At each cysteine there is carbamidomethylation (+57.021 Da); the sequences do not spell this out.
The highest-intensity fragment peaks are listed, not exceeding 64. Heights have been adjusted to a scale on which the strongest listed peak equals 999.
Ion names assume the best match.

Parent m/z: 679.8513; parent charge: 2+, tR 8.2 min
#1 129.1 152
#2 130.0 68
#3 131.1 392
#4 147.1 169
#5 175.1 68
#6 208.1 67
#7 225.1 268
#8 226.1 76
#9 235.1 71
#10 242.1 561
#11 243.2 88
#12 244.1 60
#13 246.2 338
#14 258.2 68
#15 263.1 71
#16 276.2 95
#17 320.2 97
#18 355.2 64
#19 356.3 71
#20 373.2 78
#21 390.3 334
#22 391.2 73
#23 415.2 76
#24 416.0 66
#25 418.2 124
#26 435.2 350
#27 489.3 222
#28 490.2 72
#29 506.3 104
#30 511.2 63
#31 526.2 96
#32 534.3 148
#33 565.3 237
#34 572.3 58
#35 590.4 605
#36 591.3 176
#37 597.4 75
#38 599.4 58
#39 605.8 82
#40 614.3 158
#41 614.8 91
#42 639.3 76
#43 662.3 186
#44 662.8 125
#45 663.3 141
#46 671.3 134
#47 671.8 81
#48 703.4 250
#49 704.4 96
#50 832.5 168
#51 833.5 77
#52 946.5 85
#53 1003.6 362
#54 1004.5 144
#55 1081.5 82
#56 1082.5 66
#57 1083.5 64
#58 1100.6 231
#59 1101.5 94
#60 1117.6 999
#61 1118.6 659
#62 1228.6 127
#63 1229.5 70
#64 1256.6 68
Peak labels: y1-H2O+ (129.1); y1+ (147.1); b2-NH3+ (225.1); b2+ (242.1); y2-H2O+ (258.2); y2+ (276.2); b3+ (356.3); y3-NH3+ (373.2); y3+ (390.3); y3+ M+1 (391.2); y4+ (489.3); y4+ M+1 (490.2); y5-H2O+ (572.3); y5+ (590.4); y5+ M+1 (591.3); y11-H2O++ (614.3); b6-NH3+ (639.3); y6+ (703.4); y6+ M+1 (704.4); y7+ (832.5); y7+ M+1 (833.5); y8+ (946.5); y9+ (1003.6); y9+ M+1 (1004.5); y10-NH3+ (1100.6); y10-NH3+ M+1 (1101.5); y10+ (1117.6); y10+ M+1 (1118.6); y11-NH3+ (1228.6); y11-NH3+ M+1 (1229.5)
Leading candidate: LQNGNEITVNEK (confident, 99%)
Calculated mass: 1357.6838 Da | Precursor mass error: +3.2 ppm | Intensity explained: 62% | Cleavages seen: 10 of 11 | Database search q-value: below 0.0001 | Taxon: Nitrosopumilus maritimus | Precursor neutral mass: 1357.688 Da

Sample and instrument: In terms of species, the sample is from Nitrosopumilus maritimus SCM1. Proteolysis: trypsin. Instrument of acquisition: Orbitrap Fusion. Expect fragment mass errors of up to 0.5 m/z.